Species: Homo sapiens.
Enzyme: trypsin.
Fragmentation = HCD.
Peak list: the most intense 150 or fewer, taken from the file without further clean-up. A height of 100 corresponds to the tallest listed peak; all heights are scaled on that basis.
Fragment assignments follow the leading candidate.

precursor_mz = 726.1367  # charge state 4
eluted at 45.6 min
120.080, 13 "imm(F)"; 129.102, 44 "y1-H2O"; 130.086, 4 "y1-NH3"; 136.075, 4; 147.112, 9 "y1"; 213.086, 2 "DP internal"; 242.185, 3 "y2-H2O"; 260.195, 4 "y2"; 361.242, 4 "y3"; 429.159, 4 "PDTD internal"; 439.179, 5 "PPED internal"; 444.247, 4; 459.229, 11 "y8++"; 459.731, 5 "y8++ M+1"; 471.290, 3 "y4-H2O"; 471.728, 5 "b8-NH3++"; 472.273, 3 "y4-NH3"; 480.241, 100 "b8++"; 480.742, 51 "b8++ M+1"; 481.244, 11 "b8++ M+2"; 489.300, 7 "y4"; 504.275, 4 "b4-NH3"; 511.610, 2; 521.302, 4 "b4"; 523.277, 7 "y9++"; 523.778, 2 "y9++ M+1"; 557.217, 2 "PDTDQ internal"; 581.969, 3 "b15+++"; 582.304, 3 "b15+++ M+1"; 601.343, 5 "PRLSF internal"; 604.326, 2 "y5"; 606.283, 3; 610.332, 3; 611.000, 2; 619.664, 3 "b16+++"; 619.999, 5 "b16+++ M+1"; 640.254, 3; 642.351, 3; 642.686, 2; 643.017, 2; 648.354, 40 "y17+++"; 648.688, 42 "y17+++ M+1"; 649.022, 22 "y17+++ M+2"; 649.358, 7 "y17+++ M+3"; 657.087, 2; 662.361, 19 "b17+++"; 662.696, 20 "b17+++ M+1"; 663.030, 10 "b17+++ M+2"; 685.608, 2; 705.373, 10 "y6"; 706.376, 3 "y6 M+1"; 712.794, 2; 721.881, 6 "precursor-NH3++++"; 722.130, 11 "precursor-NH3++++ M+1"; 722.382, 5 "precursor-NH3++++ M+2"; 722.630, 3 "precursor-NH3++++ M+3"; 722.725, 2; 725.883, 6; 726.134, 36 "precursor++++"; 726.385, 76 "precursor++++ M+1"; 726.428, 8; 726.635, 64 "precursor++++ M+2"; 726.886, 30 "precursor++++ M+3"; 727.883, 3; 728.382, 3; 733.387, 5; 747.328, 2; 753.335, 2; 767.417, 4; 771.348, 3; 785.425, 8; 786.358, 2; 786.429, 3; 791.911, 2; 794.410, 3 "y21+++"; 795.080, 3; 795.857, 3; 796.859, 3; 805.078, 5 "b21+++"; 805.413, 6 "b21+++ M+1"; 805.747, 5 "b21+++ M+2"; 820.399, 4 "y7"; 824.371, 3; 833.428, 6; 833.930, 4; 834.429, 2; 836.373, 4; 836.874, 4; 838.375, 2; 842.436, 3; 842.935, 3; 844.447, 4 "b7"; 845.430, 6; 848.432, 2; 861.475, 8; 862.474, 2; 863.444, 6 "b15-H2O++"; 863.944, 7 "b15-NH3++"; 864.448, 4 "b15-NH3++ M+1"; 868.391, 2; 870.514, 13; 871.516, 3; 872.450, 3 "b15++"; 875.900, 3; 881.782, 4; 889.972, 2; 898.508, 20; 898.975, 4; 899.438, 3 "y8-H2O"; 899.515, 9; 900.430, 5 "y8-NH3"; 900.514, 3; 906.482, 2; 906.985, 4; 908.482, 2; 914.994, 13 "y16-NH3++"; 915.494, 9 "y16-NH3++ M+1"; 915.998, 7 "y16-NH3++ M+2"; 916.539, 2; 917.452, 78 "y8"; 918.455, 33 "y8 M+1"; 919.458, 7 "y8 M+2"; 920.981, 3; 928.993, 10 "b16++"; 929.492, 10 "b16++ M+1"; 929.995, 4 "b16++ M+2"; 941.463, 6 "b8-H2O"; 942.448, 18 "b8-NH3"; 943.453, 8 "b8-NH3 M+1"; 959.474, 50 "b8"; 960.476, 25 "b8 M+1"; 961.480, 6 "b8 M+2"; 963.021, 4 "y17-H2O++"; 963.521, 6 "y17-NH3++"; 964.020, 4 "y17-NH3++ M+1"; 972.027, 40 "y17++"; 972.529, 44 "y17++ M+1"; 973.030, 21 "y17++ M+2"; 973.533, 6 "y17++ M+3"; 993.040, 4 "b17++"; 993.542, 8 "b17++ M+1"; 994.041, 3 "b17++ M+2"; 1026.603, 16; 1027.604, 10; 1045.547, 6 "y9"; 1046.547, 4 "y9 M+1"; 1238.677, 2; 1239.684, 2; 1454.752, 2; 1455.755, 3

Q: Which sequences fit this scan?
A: RRAHPPEDPRLSFPSIKPDTDQTLK
Confidence: 99%

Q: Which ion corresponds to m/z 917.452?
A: The peak at m/z 917.452 is the ion y8, which here means the last 8 residues (PDTDQTLK), charge 1+.

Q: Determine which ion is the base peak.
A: For m/z 480.241, the assignment is b8++: the first 8 residues (RRAHPPED), charge 2+.